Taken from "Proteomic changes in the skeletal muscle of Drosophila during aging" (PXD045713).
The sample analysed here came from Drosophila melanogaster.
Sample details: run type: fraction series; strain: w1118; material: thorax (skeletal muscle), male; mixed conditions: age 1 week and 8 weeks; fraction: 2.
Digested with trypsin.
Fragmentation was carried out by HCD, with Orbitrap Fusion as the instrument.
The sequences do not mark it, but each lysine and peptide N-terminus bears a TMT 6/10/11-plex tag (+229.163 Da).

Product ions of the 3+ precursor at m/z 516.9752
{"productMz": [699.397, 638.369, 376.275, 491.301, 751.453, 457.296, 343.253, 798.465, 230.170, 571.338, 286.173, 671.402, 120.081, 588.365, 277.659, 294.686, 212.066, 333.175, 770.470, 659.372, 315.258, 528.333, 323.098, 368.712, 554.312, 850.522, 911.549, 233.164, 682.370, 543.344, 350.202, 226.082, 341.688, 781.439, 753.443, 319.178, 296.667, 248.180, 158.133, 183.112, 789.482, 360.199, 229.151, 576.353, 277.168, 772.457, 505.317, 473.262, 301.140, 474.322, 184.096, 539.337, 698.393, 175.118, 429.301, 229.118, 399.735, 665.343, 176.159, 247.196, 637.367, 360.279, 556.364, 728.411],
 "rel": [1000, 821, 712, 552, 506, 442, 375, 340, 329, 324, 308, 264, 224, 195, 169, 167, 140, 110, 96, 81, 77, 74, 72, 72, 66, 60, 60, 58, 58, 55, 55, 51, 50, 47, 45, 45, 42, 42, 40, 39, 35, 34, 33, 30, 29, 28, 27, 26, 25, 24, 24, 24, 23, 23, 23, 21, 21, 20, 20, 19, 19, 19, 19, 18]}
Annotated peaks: b4+ = 699.397; y3+ = 638.369; y1+ = 376.275; y2+ = 491.301; y4+ = 751.453; b2+ = 457.296; b1+ = 343.253; b5+ = 798.465; whole tag = 230.170; b3+ = 571.338; a4+ = 671.402; immonium F = 120.081; a5+ = 770.470; a1+ = 315.258; b3-NH3+ = 554.312; y5+ = 850.522; b6+ = 911.549; b4-NH3+ = 682.370; a3+ = 543.344; b5-NH3+ = 781.439; a2+ = 429.301
Top candidate: LNNQVLFDK
Certainty: near certain, 99%
Modifications: only the fixed ones; Monoisotopic mass: 1547.9077 Da; Error: -2.5 ppm; Bond coverage: 8 of 8; Neutral mass: 1547.904 Da